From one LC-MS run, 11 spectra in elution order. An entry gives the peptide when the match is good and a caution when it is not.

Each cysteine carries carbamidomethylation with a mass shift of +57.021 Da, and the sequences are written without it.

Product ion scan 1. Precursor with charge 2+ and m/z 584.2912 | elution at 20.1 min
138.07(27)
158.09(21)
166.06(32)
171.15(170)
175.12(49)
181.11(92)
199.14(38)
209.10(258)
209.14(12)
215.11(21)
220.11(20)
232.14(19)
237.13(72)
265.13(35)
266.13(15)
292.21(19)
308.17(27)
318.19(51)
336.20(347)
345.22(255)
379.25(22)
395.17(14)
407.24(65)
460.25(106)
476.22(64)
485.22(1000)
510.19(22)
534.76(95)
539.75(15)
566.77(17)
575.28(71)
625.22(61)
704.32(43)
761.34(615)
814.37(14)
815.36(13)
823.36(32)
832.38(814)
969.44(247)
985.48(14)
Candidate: VVHAGEDDLGR
Reliability: firm
Elemental formula: C48H78N16O18
Theoretical neutral mass: 1166.5680 Da
Mass error: -0.1 ppm
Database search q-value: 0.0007
Source protein: Superoxide dismutase [Cu-Zn] (SOD3, A0A9L0SUY6)
Order taken from the database: none
Fragment assignments: 485.22 -> y(9)++, 832.38 -> y(8), 761.34 -> y(7), 336.20 -> b(3), 209.10 -> int. HA, 345.22 -> y(3), 969.44 -> y(9), 171.15 -> a(2), 460.25 -> y(4), 534.76 -> y(10)++, 181.11 -> int. HA-CO, 237.13 -> int. VH, 575.28 -> y(5), 407.24 -> b(4), 476.22 -> y(9)-H2O++, 318.19 -> b(3)-H2O, 175.12 -> y(1), 704.32 -> y(6), 199.14 -> b(2), 823.36 -> b(8), 308.17 -> int. VHA, 379.25 -> a(4), 158.09 -> y(1)-NH3, 215.11 -> y(2)-NH3, 232.14 -> y(2), 266.13 -> int. HAG, 814.37 -> y(8)-H2O, 395.17 -> int. HAGE, 815.36 -> y(8)-NH3, 209.14 -> int. VH-CO

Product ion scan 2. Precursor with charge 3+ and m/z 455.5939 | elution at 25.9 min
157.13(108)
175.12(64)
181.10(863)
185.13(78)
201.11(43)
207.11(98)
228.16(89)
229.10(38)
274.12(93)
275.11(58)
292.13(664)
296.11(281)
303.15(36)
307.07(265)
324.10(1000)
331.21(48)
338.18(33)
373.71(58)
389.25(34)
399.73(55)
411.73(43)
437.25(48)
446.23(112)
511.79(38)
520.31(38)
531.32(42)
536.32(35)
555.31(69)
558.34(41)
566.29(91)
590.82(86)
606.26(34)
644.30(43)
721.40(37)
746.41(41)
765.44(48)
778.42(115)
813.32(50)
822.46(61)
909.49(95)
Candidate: LAASLSGPHSIVGR
Reliability: firm
Elemental formula: C59H101N19O18
Theoretical neutral mass: 1363.7572 Da
Mass error: +2.0 ppm
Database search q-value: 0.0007
Source protein: Superoxide dismutase [Cu-Zn] (SOD3, A0A9L0SUY6)
Order taken from the database: L1-A2, P8-H9, S10-I11, V12-G13
Fragment assignments: 157.13 -> a(2), 909.49 -> y(9), 590.82 -> y(12)++, 185.13 -> b(2), 555.31 -> y(11)++, 175.12 -> y(1), 822.46 -> y(8), 331.21 -> y(3), 765.44 -> y(7), 411.73 -> y(8)++, 531.32 -> y(5), 511.79 -> y(10)++

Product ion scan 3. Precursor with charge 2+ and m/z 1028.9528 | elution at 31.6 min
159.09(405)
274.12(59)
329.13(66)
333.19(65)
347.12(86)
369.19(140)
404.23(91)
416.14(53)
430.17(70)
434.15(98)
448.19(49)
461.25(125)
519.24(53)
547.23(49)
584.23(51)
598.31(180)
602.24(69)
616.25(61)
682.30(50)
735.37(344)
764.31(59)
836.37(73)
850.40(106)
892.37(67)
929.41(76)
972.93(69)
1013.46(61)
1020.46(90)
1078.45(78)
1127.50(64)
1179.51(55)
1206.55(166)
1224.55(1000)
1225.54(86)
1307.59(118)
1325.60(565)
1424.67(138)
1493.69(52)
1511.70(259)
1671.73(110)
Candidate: LAYSDDGEHWTVYQDEK isolated at M+1
Reliability: tentative
Fragment assignments: 159.09 -> imm W, 519.24 -> y(4), 682.30 -> y(5)

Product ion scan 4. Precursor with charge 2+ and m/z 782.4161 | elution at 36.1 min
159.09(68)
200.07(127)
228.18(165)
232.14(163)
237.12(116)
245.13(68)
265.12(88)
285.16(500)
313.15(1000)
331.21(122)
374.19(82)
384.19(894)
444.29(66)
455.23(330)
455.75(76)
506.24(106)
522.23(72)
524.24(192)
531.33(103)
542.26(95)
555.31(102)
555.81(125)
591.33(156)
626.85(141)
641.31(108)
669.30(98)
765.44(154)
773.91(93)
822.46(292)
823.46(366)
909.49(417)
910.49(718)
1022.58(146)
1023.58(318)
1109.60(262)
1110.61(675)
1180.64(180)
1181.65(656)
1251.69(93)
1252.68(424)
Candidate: (fo)-GNLAASLSGPHSIVGR
Reliability: good
Elemental formula: C66H110N22O22
Theoretical neutral mass: 1562.8165 Da
Mass error: +0.7 ppm
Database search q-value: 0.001
Source protein: Superoxide dismutase [Cu-Zn] (SOD3, A0A9L0SUY6)
Order taken from the database: G1-N2, P10-H11, G15-R16
Fragment assignments: 313.15 -> b(3), 384.19 -> b(4), 285.16 -> a(3), 909.49 -> y(9), 455.23 -> b(5), 822.46 -> y(8), 1109.60 -> y(11), 524.24 -> b(6)-H2O, 1180.64 -> y(12), 232.14 -> y(2), 591.33 -> int. PHSIVG, 765.44 -> y(7), 1022.58 -> y(10), 200.07 -> b(2), 555.81 -> y(11)++ 13C, 331.21 -> y(3), 531.33 -> y(5), 555.31 -> y(11)++, 542.26 -> b(6), 773.91 -> parent-NH3++, 1251.69 -> y(13), 444.29 -> y(4)

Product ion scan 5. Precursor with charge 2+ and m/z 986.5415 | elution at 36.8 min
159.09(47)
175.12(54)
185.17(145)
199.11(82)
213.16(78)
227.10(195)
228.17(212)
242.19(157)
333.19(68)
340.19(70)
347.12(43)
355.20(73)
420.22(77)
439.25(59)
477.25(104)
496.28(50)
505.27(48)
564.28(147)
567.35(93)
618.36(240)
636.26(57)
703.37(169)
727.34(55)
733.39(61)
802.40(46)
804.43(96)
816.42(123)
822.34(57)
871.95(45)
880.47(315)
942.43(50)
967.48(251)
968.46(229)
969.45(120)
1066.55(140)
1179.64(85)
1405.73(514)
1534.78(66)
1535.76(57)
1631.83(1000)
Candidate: VLKPEPELVYADLGSSVR
Reliability: firm
Elemental formula: C89H146N22O28
Theoretical neutral mass: 1971.0677 Da
Mass error: +0.4 ppm
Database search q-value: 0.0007
Source protein: Polymeric immunoglobulin receptor (PIGR, A0A9L0T780)
Order taken from the database: V1-L2, P6-E7, Y10-A11, G14-V17
Fragment assignments: 1631.83 -> y(15), 1405.73 -> y(13), 880.47 -> y(16)++, 967.48 -> y(9), 618.36 -> y(6), 227.10 -> int. PE, 703.37 -> y(13)++, 242.19 -> int. LK, 185.17 -> a(2), 1066.55 -> y(10), 816.42 -> y(15)++, 567.35 -> b(5), 1179.64 -> y(11), 199.11 -> int. PE-CO, 213.16 -> b(2), 355.20 -> int. KPE, 340.19 -> int. PEL, 1534.78 -> y(14), 733.39 -> y(7), 439.25 -> int. PELV, 175.12 -> y(1), 505.27 -> y(5), 871.95 -> y(16)-NH3++

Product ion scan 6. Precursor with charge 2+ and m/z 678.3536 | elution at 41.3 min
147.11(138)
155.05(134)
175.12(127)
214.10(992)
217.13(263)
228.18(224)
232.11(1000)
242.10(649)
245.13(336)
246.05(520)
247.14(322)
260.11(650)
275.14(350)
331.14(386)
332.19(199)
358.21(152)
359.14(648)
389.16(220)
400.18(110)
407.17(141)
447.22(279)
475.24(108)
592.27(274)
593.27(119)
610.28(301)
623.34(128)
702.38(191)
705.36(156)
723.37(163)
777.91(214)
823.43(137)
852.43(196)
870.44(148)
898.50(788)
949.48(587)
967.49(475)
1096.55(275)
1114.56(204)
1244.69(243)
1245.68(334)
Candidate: (fo)-CGLVPVLAENQK
Reliability: good
Elemental formula: C58H98N16O19S
Theoretical neutral mass: 1354.6915 Da
Mass error: +0.9 ppm
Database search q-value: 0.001
Source protein: Lactotransferrin (LTF, O77811)
Order taken from the database: C1-G2, P5-V6, L7-E9, N10-Q11
Fragment assignments: 898.50 -> y(8), 359.14 -> b(3), 949.48 -> b(9)-H2O, 246.05 -> b(2), 967.49 -> b(9), 331.14 -> a(3), 702.38 -> y(6), 147.11 -> y(1)

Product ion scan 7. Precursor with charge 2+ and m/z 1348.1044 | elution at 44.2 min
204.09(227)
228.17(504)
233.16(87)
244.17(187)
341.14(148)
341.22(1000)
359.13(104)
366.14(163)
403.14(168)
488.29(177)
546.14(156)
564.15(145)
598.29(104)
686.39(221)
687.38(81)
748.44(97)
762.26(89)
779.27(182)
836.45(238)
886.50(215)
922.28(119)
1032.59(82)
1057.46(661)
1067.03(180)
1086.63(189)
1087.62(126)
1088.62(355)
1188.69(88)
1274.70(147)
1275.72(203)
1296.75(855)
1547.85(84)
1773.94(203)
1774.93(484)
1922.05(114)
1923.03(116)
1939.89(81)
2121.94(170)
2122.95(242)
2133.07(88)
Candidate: ECGGCPTCPECLSVGPSVFIFPPK
Reliability: good
Elemental formula: C117H179N29O36S4
Theoretical neutral mass: 2694.1950 Da
Mass error: -0.3 ppm
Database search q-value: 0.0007
Order taken from the database: E1-C5, P6-T7, P9-E10, C11-L12, S13-V14, G15-V18, F19-I20, P23-K24
Fragment assignments: 341.22 -> y(3), 1088.62 -> y(10), 1275.72 -> y(12) 13C, 1773.94 -> y(16), 244.17 -> y(2), 488.29 -> y(4), 546.14 -> b(5)-H2O, 1274.70 -> y(12), 564.15 -> b(5), 922.28 -> b(8), 359.13 -> int. CPT, 748.44 -> y(6), 762.26 -> b(7), 1547.85 -> y(14)

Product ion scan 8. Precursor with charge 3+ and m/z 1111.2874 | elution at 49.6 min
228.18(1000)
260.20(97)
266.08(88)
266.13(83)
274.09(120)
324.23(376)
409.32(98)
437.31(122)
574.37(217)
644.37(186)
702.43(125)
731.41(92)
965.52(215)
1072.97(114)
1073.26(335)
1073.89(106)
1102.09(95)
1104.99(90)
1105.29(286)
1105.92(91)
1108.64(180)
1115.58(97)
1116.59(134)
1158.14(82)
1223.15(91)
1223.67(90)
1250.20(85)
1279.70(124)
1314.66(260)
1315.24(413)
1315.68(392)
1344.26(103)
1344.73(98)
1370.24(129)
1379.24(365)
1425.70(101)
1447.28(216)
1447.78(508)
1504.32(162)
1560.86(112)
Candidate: IPLIHQALELSQ(deam)RPISLFASPWTSPTWLK isolated at M+1
Reliability: fair
Competing matches: IPLIHQALELSQRPISLFASPWTSPTWLK isolated at M+2 [speculative]
The 1 Da shift has two readings: isotope or deamidation.
Source protein: Glucosylceramidase (GBA1, F6WDY8)
Fragment assignments (first sequence): 1447.78 -> y(25)++, 324.23 -> b(3), 1379.24 -> y(24)++, 1073.26 -> y(28)+++, 1105.29 -> parent-NH3+++, 574.37 -> b(5), 644.37 -> y(5), 1108.64 -> b(20)++, 1504.32 -> y(26)++, 1370.24 -> y(24)-H2O++, 702.43 -> b(6), 1279.70 -> y(22)++, 437.31 -> b(4), 1560.86 -> y(27)++, 1344.73 -> b(12), 409.32 -> a(4), 260.20 -> y(2), 1115.58 -> y(9), 1102.09 -> y(19)++, 731.41 -> y(6), 1223.15 -> y(21)++, 1250.20 -> b(22)++, 266.13 -> int. HQ

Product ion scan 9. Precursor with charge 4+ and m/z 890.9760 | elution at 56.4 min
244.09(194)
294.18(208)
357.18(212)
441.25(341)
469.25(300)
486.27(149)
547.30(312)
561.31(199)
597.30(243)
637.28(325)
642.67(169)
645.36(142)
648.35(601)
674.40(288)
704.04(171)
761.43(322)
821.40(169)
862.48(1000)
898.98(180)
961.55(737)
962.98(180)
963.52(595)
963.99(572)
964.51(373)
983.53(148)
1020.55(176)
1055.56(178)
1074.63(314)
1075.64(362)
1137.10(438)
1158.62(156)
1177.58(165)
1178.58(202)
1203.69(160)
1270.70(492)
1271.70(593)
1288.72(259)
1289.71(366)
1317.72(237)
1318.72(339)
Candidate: EPLFQPQVHVLPPPSEELALNELVTLTCLVR with a sodium ion in place of a proton (+21.982 Da); the site is not settled
Reliability: tentative
Fragment assignments: 862.48 -> y(7), 961.55 -> y(8), 648.35 -> y(5), 1271.70 -> b(11)-H2O 13C, 1270.70 -> b(11)-H2O, 1137.10 -> y(20)++, 1075.64 -> y(9) 13C, 1318.72 -> y(11) 13C, 761.43 -> y(6), 1074.63 -> y(9), 547.30 -> y(4), 469.25 -> b(4)-H2O, 674.40 -> int. PQVHVL, 1288.72 -> b(11), 597.30 -> b(5)-H2O, 1317.72 -> y(11), 357.18 -> int. LNE, 561.31 -> int. PQVHV, 244.09 -> int. NE, 1203.69 -> y(10), 486.27 -> int. PLFQ

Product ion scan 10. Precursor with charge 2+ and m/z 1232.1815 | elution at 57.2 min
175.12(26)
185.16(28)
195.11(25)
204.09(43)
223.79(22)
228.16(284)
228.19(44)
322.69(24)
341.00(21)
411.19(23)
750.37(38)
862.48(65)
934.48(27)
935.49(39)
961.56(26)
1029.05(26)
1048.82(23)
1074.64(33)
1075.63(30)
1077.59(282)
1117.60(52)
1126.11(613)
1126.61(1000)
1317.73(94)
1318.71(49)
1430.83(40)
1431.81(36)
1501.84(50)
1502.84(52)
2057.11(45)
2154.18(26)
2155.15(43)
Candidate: VLPPPSEELALNELVTLTCLVR
Reliability: good
Elemental formula: C110H187N27O34S
Theoretical neutral mass: 2462.3454 Da
Mass error: +1.2 ppm
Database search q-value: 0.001
Order taken from the database: V1-L2, P5-L9, N12-E13, T16-V21
Fragment assignments: 1126.11 -> y(20)++, 1077.59 -> y(19)++, 1317.73 -> y(11), 862.48 -> y(7), 1117.60 -> y(20)-NH3++, 1502.84 -> b(14), 1501.84 -> y(13), 2057.11 -> y(18), 1430.83 -> y(12), 1074.64 -> y(9), 185.16 -> a(2), 1029.05 -> y(18)++, 961.56 -> y(8), 2154.18 -> y(19), 175.12 -> y(1), 195.11 -> int. PP, 411.19 -> int. PPSE

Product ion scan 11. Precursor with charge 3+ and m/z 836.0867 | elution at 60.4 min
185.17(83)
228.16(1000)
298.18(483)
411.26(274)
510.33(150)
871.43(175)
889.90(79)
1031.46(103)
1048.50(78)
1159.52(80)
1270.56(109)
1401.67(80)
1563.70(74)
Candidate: (fo)-GLVLVAFSQYLQQCPFEDHVK
Reliability: tentative
Fragment assignments: 298.18 -> b(3), 411.26 -> b(4), 871.43 -> y(7), 510.33 -> b(5), 1270.56 -> y(10)-NH3, 1031.46 -> y(8), 1159.52 -> y(9), 889.90 -> y(14)++, 1048.50 -> y(17)++, 1563.70 -> y(12)

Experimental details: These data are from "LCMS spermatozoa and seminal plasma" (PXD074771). organism=Equus caballus. Paired proteomic comparison of seminal plasma and spermatozoa fractions obtained from the same ejaculates of adult stallions. The aim is to compare abundance-based functional specialization between the two semen compartments. The sample: material: seminal plasma. The protease used was trypsin. The fragmentation method was HCD, and the measurements were made on Q Exactive HF.